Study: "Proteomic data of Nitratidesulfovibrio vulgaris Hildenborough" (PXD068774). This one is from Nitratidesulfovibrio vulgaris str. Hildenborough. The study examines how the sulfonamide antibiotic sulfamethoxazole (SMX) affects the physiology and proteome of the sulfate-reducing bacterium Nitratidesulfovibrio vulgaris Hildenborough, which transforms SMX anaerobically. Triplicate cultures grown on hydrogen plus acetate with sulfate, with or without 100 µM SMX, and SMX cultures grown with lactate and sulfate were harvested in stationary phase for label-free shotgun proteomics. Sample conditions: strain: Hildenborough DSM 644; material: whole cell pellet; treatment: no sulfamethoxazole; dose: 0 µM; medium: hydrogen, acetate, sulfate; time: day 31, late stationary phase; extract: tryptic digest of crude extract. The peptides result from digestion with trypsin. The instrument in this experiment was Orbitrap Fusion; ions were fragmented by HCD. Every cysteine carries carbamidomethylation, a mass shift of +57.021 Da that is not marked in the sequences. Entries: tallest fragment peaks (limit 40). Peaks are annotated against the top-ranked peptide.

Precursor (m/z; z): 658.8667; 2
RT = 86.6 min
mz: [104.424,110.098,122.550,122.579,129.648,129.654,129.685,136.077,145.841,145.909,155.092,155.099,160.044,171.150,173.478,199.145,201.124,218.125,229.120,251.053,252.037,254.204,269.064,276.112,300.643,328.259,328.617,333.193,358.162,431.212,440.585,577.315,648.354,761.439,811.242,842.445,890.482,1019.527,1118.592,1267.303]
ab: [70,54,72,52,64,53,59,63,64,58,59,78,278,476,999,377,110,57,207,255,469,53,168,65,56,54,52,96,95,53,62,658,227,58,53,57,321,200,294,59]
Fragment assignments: y2 +WK at 333.193; y4 +PF at 577.315; y5 +A at 648.354; y6 +I at 761.439; y7 +E at 890.482; y8 +E at 1019.527; y9 +V at 1118.592; b2 +VV at 199.145; a2 at 171.150; internal VE-CO at 201.124; internal VE at 229.120; internal VEE at 358.162; internal PFW at 431.212
Potential peptides:
- VVVEEIAPFWK [99%]
Modified residues: none
Formula: C65H97N13O16
Calculated mass: 1315.7176 Da
Precursor mass error: +0.9 ppm
Matched intensity: 48%
Bonds covered: 7 of 10
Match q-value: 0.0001
Protein: Isethionate sulfite-lyase (iseG, Q727N1)
Protein positions: 137-147
Measured neutral mass: 1315.719 Da
Order not shown by the fragments: P8-F9, W10-K11